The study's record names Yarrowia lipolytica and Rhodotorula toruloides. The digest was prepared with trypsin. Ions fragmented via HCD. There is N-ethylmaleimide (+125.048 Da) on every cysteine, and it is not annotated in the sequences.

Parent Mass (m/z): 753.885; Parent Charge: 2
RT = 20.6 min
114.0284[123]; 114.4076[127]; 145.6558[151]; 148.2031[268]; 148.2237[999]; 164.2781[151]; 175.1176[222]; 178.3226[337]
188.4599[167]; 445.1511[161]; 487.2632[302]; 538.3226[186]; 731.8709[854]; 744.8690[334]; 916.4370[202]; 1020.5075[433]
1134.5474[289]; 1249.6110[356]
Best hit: TRYVAAQTENPTR (confidence 0.90)
Modified residues: none
Calculated monoisotopic mass: 1505.7587 Da
Backbone bonds with an ion: 5 of 12
Neutral mass: 1505.755 Da
Matched peaks: b9 at 1020.5075; y11 at 1249.6110; precursor-H2O++ at 744.8690; y4 at 487.2632; b10 at 1134.5474; y1 at 175.1176; y8 at 916.4370